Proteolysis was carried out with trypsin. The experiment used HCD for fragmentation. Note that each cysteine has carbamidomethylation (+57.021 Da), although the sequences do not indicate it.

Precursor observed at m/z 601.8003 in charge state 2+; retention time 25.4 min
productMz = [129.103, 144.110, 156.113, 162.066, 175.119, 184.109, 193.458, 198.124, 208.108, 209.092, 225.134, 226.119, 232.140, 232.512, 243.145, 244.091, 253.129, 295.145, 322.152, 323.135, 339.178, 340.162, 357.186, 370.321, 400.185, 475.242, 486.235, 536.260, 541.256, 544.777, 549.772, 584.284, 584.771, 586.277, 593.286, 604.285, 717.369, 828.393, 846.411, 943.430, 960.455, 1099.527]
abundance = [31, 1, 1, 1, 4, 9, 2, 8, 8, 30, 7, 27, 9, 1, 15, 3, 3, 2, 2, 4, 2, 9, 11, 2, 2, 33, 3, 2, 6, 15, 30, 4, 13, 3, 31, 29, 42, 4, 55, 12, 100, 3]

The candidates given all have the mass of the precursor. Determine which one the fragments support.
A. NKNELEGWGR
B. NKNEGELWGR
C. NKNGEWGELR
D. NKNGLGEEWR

It's A: NKNELEGWGR. b and y ions with a match: 11 for A, 9 for B, 6 for C and 6 for D.

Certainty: confident, 99%
Assignments: 960.46 y8, 846.41 y7, 717.37 y6, 475.24 y4, 593.29 precursor-NH3 2+, 604.29 y5, 226.12 b2-NH3, 243.15 b2, 544.78 y9 2+, 943.43 y8-NH3, 357.19 b3, 340.16 b3-NH3, 232.14 y2, 225.13 b2-H2O, 175.12 y1, 828.39 y7-H2O, 586.28 y5-H2O, 486.24 b4, 244.09 internal NE, 536.26 y9-NH3 2+, 339.18 b3-H2O